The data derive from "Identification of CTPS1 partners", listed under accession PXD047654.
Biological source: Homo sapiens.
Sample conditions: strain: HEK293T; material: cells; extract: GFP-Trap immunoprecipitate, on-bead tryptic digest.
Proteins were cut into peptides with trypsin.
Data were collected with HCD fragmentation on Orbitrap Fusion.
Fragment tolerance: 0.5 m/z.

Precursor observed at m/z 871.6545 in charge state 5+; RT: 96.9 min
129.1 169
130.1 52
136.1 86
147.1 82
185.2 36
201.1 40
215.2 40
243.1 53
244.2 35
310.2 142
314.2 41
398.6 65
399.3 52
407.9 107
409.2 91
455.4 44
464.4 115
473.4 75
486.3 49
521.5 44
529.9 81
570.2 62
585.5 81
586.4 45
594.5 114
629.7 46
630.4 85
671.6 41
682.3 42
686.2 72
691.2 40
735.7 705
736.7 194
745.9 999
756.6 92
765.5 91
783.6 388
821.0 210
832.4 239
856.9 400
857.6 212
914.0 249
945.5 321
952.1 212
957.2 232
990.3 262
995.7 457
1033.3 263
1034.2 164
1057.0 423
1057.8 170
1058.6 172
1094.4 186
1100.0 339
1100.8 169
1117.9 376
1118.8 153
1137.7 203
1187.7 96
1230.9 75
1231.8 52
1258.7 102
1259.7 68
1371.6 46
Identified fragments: y19+++ = 745.9 | y12++ = 735.7 | y25+++ = 1057.0 | y20+++ = 783.6 | y19++ = 1117.9 | y26+++ = 1100.0 | b10 = 945.5 | y24+++ = 1033.3 | b9 = 832.4 | y21+++ = 821.0 | y27+++ = 1137.7 | b11 = 1058.6 | y1-H2O = 129.1 | y2 = 310.2 | b12++ = 594.5 | b13 = 1258.7 | b12 = 1187.7 | y6 = 765.5 | y3 = 409.2 | imm. Y = 136.1 | b7 = 630.4 | y1 = 147.1 | b11++ = 529.9 | b10++ = 473.4 | y21++ = 1230.9 | b13 isotope = 1259.7 | b5 = 486.3 | b14 = 1371.6 | y11++ = 671.6
Hits:
1. KDGNASGTTLLEALDC(gsh)ILPPTRPTDKPLRLPLQDVYK, 0.80
Observed mass: 4353.236 Da